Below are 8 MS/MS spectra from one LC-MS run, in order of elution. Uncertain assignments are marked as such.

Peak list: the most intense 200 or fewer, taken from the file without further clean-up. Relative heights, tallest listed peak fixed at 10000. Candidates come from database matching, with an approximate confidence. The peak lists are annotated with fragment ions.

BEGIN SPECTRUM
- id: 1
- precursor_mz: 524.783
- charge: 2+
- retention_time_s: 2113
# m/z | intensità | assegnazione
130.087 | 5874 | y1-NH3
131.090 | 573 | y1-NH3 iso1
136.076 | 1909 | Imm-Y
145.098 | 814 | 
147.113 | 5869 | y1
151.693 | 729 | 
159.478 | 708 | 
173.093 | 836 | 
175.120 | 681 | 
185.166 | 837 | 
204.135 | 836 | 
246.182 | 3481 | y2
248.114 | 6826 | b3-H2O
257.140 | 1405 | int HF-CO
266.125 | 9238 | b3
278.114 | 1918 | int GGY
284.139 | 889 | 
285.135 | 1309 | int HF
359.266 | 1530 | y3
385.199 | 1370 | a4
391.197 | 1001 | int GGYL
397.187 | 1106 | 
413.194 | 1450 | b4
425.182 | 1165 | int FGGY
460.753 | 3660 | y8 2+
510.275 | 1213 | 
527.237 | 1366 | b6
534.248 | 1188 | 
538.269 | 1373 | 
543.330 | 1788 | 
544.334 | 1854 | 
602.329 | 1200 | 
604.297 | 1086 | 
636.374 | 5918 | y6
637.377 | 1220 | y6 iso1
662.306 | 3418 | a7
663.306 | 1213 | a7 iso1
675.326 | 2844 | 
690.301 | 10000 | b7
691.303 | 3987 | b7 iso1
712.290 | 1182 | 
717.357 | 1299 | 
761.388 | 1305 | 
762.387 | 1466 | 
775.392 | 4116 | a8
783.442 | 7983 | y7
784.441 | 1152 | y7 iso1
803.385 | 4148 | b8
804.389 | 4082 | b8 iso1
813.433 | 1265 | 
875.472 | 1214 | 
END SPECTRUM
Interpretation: GAHFGGYLVK
Estimated confidence: near certain, 99%
Also possible: nothing close
Calculated monoisotopic mass: 1047.5502 Da
Explained intensity: 78%
Cleavages seen: 7 of 9
Cleavage: one end was not made by the enzyme

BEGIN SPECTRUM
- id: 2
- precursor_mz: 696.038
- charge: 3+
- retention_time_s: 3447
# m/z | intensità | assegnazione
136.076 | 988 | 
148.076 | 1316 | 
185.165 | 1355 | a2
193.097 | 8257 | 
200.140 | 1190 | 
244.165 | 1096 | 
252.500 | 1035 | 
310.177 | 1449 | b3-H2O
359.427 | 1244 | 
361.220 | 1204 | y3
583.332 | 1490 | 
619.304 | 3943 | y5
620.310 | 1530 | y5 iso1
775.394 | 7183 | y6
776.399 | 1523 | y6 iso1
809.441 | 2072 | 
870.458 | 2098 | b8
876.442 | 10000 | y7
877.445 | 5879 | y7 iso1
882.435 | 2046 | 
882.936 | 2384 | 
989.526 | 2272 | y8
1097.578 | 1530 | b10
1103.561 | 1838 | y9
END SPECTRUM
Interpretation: VIDKPTDTLNITK(fo)EEVSR
Estimated confidence: toss-up, 40%
Also possible: another sequence or form, toss-up, 60%

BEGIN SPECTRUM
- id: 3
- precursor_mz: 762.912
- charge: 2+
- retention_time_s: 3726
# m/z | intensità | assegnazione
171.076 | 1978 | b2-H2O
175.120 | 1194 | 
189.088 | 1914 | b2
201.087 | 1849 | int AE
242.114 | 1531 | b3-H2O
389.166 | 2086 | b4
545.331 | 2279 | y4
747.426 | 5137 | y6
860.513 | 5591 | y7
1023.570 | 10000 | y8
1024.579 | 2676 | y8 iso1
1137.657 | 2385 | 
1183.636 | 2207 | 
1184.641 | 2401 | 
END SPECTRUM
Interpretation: STAELYLTTK(fo)EIK
Estimated confidence: likely, 75%
Also possible: STAELYLTTKEIK(fo), long shot, 10%; another sequence or form, long shot, 15%
The doubt is over which residue is modified.

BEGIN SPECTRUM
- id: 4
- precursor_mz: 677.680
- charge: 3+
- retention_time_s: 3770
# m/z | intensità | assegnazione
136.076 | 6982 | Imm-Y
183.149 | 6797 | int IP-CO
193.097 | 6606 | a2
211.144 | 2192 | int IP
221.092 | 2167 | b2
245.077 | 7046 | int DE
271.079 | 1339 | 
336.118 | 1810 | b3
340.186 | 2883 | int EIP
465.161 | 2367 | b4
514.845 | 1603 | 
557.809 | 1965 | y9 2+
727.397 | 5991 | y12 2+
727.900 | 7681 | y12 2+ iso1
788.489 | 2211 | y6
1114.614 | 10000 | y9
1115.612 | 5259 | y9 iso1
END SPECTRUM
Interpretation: GYDEIPLEPNDK(cam)TEILK
Estimated confidence: long shot, 20%
Also possible: GYDEIPLEPNDKTE(cam)ILK, long shot, 15%; another sequence or form, likely, 65%
The doubt is over which residue is modified.

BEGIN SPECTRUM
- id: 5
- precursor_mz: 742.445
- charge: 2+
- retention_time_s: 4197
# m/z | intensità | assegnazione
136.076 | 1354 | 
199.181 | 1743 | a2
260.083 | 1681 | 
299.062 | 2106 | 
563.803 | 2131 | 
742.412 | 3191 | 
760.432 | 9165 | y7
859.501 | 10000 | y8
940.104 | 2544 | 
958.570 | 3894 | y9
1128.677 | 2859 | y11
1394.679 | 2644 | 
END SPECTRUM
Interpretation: LIEGLVVK(fo)AGTTVR
Estimated confidence: long shot, 30%
Also possible: another sequence or form, likely, 70%

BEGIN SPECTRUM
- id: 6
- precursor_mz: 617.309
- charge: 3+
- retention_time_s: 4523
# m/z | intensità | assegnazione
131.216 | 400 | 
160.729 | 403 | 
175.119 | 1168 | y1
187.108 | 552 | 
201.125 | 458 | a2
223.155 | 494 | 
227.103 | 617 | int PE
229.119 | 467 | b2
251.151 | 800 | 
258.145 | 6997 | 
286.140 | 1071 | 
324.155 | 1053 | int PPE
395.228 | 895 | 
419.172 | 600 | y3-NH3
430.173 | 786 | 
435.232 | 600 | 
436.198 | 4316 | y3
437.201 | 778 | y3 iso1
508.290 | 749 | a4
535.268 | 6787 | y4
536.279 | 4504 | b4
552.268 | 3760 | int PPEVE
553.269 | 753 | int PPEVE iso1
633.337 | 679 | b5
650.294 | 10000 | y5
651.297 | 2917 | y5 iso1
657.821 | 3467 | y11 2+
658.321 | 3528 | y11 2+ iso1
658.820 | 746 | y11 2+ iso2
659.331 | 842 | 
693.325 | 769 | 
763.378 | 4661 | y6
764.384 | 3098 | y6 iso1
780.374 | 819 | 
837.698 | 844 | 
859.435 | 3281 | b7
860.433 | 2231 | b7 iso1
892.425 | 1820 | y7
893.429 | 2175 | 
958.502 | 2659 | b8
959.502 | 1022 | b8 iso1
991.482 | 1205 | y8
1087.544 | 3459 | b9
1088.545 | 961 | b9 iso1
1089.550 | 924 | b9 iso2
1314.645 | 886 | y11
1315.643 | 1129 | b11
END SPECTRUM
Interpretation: DILH(cam)PPEVELDVTC(cam)R
Estimated confidence: long shot, 35%
Also possible: (cam)-DILHPPEVELDVTC(cam)R, long shot, 30%; D(cam)ILHPPEVELDVTC(cam)R, long shot, 5%; another sequence or form, long shot, 30%
The doubt is over which residue is modified.

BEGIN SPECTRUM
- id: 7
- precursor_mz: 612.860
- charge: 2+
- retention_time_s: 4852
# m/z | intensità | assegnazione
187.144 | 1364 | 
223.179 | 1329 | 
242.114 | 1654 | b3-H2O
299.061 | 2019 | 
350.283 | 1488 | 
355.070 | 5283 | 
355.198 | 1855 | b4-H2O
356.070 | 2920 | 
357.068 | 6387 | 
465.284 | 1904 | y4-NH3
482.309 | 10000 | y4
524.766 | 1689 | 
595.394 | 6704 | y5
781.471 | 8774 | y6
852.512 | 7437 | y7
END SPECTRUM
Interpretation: SATLAWLPPLR
Estimated confidence: very likely, 90%
Also possible: nothing close
Calculated monoisotopic mass: 1223.7026 Da
Explained intensity: 63%
Cleavages seen: 4 of 10
Cleavage: one end was not made by the enzyme

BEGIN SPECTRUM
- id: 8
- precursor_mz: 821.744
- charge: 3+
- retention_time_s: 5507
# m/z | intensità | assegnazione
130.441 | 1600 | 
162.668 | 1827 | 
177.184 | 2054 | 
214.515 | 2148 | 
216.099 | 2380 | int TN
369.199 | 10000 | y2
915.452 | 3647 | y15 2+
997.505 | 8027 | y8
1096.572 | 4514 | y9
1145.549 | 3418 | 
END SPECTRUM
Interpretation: ASFTNIIDTQFEVTGLLEDH(cam)R
Estimated confidence: toss-up, 40%
Also possible: another sequence or form, toss-up, 60%

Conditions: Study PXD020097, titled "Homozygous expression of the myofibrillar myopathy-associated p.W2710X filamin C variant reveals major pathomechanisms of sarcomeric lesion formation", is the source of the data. The material is from Mus musculus. Conditions of this sample: material: soleus muscle fiber sarcoplasm, laser-microdissected; extract: tryptic digest. Proteins were digested with trypsin. The mass spectrometer was Q Exactive.